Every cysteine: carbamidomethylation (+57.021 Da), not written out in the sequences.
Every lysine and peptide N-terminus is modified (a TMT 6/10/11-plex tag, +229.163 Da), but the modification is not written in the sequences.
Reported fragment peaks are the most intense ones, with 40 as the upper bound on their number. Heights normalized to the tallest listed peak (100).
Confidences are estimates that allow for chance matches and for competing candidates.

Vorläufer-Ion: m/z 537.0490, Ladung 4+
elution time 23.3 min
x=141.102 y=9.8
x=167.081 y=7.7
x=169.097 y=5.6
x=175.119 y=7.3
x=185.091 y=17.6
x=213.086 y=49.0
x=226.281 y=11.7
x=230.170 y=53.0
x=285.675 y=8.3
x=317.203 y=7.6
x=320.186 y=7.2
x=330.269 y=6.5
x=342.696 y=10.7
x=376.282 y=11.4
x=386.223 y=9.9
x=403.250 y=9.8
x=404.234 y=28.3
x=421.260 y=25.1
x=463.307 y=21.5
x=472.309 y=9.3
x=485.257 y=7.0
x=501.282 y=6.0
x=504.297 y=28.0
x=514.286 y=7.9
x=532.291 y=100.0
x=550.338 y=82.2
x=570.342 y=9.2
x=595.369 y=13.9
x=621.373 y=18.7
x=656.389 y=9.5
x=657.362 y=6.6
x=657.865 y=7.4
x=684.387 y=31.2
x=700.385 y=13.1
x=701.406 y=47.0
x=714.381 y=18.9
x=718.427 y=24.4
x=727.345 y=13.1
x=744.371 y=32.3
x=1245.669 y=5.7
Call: SSQPDPDKNPASSK [99%]
Error: -0.6 ppm
Explained intensity: 83%
Cleavages seen: 11 of 13
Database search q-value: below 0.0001
Protein: Proliferation marker protein Ki-67 (MKI67, P46013)
Protein's organism: Homo sapiens
Order not shown by the fragments: P4-D5, P6-D7
Fragment annotation:
  376.282 y1
  463.307 y2
  550.338 y3
  621.373 y4
  718.427 y5
  595.369 y7 2+
  701.406 y9 2+
  317.203 b1
  404.234 b2
  532.291 b3
  744.371 b5
  657.362 b8 2+
  714.381 b9 2+
  386.223 b2-H2O
  514.286 b3-H2O
  727.345 b5-NH3
  504.297 a3
  141.102 int PA-CO
  169.097 int PA
  185.091 int PD-CO
  213.086 int PD
  472.309 int KN
  570.342 int PDK
  684.387 int PDKN
  230.170 intact tag
  657.865 b8 2+ iso1

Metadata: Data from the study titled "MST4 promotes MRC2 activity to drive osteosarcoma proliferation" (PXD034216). The specimen is from Homo sapiens. The sample: strain: SaOS-2; material: osteosarcoma cells; tmt mix: MST4 overexpression and empty vector control, three replicates each. Cleavage enzyme: trypsin. Which instrument and fragmentation? Orbitrap Fusion and HCD.